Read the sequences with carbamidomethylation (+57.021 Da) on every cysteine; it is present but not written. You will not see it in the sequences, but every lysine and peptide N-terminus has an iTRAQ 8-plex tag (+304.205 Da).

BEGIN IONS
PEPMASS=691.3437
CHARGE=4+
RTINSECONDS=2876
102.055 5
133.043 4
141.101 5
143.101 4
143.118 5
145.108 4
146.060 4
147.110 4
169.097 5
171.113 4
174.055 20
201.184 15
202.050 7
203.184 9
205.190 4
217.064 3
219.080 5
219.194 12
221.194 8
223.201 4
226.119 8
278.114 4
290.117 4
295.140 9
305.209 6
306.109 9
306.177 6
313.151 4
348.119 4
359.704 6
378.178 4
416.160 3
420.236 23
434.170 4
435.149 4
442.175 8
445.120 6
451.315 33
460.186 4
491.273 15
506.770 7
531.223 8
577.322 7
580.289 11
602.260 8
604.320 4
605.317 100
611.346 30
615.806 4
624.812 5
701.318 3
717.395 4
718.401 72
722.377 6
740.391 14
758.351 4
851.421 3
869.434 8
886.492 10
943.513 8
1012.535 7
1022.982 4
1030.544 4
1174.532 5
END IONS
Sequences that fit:
* DANLPAGSM[Oxidation]AAVGLSW[Dioxidation]EECK (85%)
* none of these (15%)
Share of listed intensity explained: 70%
From protein: Fatty acid synthase (Fasn, P12785)
Location: 612-631
Precursor neutral mass: 2761.346 Da
Order not fixed by the main ion series: P5-A6, M9-L14, S15-W16
Peaks accounted for:
605.317: b(3)
718.401: b(4)
451.315: y(1)
611.346: y(2)
420.236: b(1)
491.273: b(2)
740.391: y(3)
886.492: b(6)
306.109: int SW[Dioxidation]
531.223: int PAGSM[Oxidation]A
943.513: b(7)
226.119: int PAG
869.434: y(4)
1012.535: b(8)-H2O
577.322: a(3)
306.177: y(2)++
722.377: y(3)-H2O
305.209: whole tag
143.118: int AV-CO
141.101: int PA-CO
102.055: immonium E
169.097: int PA
219.080: int M[Oxidation]A
1174.532: y(6)
460.186: int PAGSM[Oxidation]
133.043: immonium C(cam)
435.149: int SW[Dioxidation]E
278.114: int SW[Dioxidation]-CO
290.117: int M[Oxidation]AA
1022.982: y(16)++
1030.544: b(8)
313.151: int PAGS
171.113: int AV
348.119: int W[Dioxidation]E
851.421: y(4)-H2O

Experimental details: Source organism: Rattus rattus. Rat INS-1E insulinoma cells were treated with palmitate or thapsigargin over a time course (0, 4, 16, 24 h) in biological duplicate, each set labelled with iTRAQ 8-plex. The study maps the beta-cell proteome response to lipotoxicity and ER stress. Sample conditions: material: INS-1E insulinoma cells; strain: INS-1E. The digest was prepared with trypsin. MS instrument: LTQ Orbitrap Velos | fragmentation: HCD.